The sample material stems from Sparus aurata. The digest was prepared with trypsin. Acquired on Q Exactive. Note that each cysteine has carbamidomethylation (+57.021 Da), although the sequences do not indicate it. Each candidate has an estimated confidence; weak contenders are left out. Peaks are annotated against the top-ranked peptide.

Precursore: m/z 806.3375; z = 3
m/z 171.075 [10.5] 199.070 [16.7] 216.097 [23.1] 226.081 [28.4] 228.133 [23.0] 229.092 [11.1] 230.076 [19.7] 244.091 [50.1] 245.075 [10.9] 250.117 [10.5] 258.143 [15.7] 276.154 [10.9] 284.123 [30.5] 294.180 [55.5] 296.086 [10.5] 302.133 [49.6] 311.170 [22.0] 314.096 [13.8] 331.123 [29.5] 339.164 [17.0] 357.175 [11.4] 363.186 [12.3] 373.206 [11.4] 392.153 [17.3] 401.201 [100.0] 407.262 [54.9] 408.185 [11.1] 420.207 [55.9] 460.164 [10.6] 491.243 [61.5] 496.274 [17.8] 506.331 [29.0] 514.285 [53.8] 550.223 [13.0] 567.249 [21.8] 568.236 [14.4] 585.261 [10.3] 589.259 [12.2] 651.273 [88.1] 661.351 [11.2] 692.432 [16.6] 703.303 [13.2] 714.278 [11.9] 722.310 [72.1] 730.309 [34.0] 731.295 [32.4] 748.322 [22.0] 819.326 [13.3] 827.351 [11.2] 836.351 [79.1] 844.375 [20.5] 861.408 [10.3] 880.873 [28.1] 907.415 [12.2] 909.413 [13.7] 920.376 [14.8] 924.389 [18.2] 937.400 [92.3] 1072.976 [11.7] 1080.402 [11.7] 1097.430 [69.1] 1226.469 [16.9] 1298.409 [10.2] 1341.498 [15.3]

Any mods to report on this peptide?
No.

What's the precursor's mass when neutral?
Mass (neutral) 2415.991 Da, computed as (m/z − 1.00728) × 3.

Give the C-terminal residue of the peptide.
Residue: lysine (K).

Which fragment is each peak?
y2 (276.15), y3 (363.19), y4 (420.21), y5 (491.24), y6 (651.27), y7 (722.31), y8 (836.35), y9 (937.40), y10 (1097.43), y11 (1226.47), y12 (1341.50), b2 (244.09), b3 (357.18), b5 (585.26), b6 (748.32), b7 (861.41), y2-H2O (258.14), y8-NH3 (819.33), y9-NH3 (920.38), y10-NH3 (1080.40), b2-H2O (226.08), b3-H2O (339.16), b5-H2O (567.25), b5-NH3 (568.24), b6-H2O (730.31), b6-NH3 (731.30), b7-NH3 (844.38), a2 (216.10), NL internal (228.13), NN internal (229.09), ND internal (230.08), DE internal (245.08), TND internal (331.12), NNY internal (392.15), TNDE internal (460.16)

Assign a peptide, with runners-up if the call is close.
ENLNNYLTNDECTNACAGSEK 99%

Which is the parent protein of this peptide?
Serine peptidase inhibitor, Kunitz type 1 a (spint1a, A0A671XD07), residues 275 to 295.

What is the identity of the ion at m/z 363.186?
m/z 363.186 is assigned as y3, that is, the last 3 residues (SEK), charge 1+.

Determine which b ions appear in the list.
b2, b3, b5, b6 and b7.

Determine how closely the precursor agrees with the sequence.
Error 0.0 ppm vs. calculated m/z 806.3375.